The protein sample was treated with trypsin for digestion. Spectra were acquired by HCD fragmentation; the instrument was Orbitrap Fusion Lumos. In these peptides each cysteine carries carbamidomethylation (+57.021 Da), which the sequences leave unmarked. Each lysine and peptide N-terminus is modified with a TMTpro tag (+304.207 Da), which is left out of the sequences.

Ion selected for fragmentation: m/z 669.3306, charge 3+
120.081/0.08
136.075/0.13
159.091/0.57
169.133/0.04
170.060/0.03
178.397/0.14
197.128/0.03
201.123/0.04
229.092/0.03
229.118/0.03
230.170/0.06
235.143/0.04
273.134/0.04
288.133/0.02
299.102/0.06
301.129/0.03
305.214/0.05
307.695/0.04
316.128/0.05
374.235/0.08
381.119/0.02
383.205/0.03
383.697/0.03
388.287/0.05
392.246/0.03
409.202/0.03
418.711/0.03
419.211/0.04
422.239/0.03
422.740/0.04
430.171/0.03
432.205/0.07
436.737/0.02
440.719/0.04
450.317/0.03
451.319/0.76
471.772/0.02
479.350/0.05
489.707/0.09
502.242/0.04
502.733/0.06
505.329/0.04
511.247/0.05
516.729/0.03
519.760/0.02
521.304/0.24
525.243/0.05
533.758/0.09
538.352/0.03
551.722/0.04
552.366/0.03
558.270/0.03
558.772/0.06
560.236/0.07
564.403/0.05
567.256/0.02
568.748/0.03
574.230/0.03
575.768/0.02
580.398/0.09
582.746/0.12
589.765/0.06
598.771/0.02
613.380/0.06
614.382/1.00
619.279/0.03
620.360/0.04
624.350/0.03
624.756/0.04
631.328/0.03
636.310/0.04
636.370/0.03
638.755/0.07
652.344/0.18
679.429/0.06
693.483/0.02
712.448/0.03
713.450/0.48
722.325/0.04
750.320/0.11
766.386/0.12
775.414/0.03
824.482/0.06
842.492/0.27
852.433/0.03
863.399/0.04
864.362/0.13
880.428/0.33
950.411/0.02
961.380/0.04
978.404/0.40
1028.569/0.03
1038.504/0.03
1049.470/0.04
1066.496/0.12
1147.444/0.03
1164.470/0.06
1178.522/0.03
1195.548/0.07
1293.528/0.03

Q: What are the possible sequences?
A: S[Phospho]FMNNWEVYK (0.99)

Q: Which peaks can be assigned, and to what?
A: 614.382 y2, 451.319 y1, 159.091 imm(W), 713.450 y3, 978.404 b5, 880.428 b5-H3PO4, 842.492 y4, 521.304 b2-H3PO4, 652.344 b3-H3PO4, 136.075 imm(Y), 864.362 b4, 766.386 b4-H3PO4, 750.320 b3, 120.081 imm(F), 1195.548 b7-H3PO4, 824.482 y4-H2O, 305.214 cleaved tag, 316.128 int. WE, 201.123 int. EV-CO, 273.134 int. NW-CO, 307.695 y2²⁺, 961.380 b5-NH3, 722.325 a3, 229.092 int. NN, 301.129 int. NW, 229.118 int. EV, 1028.569 y5, 1293.528 b7, 619.279 b2, 430.171 int. NWE, 950.411 a5, 288.133 int. WE-CO

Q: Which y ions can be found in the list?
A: y1, y2, y3, y4 and y5.

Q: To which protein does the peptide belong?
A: ATP-dependent 6-phosphofructokinase, muscle type (PFKM, P08237), residues 377 to 386.